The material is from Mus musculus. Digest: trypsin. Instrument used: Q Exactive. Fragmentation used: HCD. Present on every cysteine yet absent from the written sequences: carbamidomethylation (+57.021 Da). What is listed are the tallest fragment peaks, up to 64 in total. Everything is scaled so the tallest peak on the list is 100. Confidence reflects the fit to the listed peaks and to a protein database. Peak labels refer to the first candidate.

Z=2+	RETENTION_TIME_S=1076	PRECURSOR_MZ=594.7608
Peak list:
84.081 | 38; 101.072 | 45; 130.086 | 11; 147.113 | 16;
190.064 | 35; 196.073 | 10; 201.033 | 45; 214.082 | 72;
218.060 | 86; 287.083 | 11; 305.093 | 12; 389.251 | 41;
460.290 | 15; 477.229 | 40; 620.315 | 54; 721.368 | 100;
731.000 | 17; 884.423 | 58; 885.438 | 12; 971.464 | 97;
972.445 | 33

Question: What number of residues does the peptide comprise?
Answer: Residue count: 9.

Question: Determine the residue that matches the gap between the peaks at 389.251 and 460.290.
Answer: Taking the difference yields 71.039, in agreement with alanine (A), residue mass 71.037.

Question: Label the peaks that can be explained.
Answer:
147.113 y1 +K
389.251 y2 +K[GG]
460.290 y3 +A
620.315 y4 +C
721.368 y5 +T
884.423 y6 +Y
971.464 y7 +S
218.060 b2 +GC
305.093 b3 +S
130.086 y1-17
477.229 y7-18^2+
287.083 b3-18
190.064 a2
84.081 imm K-17

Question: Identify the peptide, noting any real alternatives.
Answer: GCSYTCAK[GG]K (0.98)

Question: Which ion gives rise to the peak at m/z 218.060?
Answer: You are looking at b2 at m/z 218.060, which corresponds to the first 2 residues (GC), charge 1+.

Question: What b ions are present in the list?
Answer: b2 and b3.

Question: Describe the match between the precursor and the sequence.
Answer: Theoretical m/z 594.7604; mass error +0.6 ppm.